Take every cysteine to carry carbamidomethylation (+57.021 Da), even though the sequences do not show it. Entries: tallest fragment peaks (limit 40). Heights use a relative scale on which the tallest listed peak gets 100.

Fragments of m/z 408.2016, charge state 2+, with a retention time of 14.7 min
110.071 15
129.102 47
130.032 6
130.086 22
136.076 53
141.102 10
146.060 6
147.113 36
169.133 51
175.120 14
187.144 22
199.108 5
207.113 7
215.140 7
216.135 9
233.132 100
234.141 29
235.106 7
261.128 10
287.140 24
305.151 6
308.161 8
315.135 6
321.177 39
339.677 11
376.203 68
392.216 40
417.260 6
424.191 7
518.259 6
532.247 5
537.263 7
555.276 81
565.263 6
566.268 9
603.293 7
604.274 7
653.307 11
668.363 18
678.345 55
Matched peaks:
ion	m/z
y1 +K	147.113
y2 +S	234.141
y3 +S	321.177
y4 +A	392.216
y5 +Y	555.276
y6 +I	668.363
b2 +M(ox)I	261.128
b3 +Y	424.191
y1-H2O	129.102
y1-NH3	130.086
y2-H2O	216.135
y5-H2O	537.263
b5-CH4SO	518.259
a2	233.132
precursor-CH4SO++	376.203
int(YA-CO)	207.113
int(YA)	235.106
Y immonium	136.076
Possible sequences:
  M(ox)IYASSK: firm, 99%
Elemental formula: C35H58N8O12S
Theoretical neutral mass: 814.3895 Da
Mass error: -1.0 ppm
Share of listed intensity explained: 66%
Bond coverage: 6 of 6
Precursor neutral mass: 814.389 Da
Residues the ladder does not order: none

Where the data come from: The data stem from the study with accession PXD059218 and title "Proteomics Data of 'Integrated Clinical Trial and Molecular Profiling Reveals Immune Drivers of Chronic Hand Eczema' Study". In terms of species, the sample is from Homo sapiens. The proteins underwent trypsin digestion. Mass spectrometer: Orbitrap Exploris 480. Fragmentation method: HCD.